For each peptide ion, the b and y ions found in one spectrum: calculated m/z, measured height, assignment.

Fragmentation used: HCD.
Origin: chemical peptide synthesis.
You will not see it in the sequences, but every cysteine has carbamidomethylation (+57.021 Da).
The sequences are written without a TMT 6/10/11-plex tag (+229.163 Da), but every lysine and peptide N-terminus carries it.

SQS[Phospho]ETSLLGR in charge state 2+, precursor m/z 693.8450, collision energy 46
- 175.119 100 (y1)
- 232.140 25 (y2)
- 317.202 60 (b1)
- 345.224 12 (y3)
- 445.261 21 (b2)
- 458.309 10 (y4)
- 545.341 8 (y5)
- 646.388 12 (y6)

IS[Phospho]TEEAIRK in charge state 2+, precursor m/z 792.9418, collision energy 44
- 343.254 43 (b1)
- 376.276 100 (y1)
- 532.377 8 (y2)
- 716.498 21 (y4)
- 845.541 18 (y5)

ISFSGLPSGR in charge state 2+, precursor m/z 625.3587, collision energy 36
- 175.119 39 (y1)
- 232.140 7 (y2)
- 319.172 3 (y3)
- 343.254 58 (b1)
- 416.225 43 (y4)
- 430.286 32 (b2)
- 529.309 7 (y5)
- 577.355 16 (b3)
- 586.331 18 (y6)
- 664.387 18 (b4)
- 673.363 25 (y7)
- 721.408 98 (b5)
- 820.431 23 (y8)
- 834.492 84 (b6)
- 907.463 100 (y9)
- 931.545 1 (b7)
- 1018.577 5 (b8)
- 1075.599 15 (b9)

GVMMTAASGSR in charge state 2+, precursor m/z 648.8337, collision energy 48
- 175.119 83 (y1)
- 262.151 10 (y2)
- 287.192 84 (b1)
- 319.172 9 (y3)
- 386.260 83 (b2)
- 406.204 12 (y4)
- 477.242 9 (y5)
- 517.301 100 (b3)
- 548.279 9 (y6)
- 648.341 55 (b4)
- 649.326 24 (y7)
- 749.389 33 (b5)
- 780.367 7 (y8)
- 820.426 12 (b6)
- 911.407 4 (y9)